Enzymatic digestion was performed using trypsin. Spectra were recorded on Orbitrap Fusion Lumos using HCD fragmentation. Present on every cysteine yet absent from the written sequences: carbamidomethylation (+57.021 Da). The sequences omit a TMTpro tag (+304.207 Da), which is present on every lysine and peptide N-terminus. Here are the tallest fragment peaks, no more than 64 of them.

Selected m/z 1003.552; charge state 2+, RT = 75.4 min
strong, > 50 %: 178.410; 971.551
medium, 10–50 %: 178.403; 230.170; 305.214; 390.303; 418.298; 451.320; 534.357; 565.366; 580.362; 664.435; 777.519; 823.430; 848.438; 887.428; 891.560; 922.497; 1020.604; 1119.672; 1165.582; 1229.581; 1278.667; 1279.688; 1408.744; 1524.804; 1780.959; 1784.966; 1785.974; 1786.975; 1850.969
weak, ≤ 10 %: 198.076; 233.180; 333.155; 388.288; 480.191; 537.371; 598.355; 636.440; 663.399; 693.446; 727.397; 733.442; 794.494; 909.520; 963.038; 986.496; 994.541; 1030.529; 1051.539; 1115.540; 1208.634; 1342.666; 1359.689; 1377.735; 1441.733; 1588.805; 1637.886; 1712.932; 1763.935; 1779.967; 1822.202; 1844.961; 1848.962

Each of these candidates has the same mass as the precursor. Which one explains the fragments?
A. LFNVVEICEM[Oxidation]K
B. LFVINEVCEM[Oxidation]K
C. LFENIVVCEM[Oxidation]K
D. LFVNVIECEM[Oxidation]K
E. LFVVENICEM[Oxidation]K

B, LFVINEVCEM[Oxidation]K.

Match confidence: near certain, 99%
What each peak is: y1 451.320; y2 598.355; y3 727.397; y4 887.428; y5 986.496; y6 1115.540; y7 1229.581; y8 1342.666; y9 1441.733; y10 1588.805; b1 418.298; b2 565.366; b3 664.435; b4 777.519; b5 891.560; b6 1020.604; b7 1119.672; b9 1408.744; y2-CH4SO 534.357; y3-CH4SO 663.399; y4-CH4SO 823.430; y5-CH4SO 922.497; y6-CH4SO 1051.539; y7-CH4SO 1165.582; y8-CH4SO 1278.667; y9-CH4SO 1377.735; y10-CH4SO 1524.804; a1 390.303; a2 537.371; a3 636.440; precursor-CH4SO 2+ 971.551; precursor-H2O 2+ 994.541; whole tag 305.214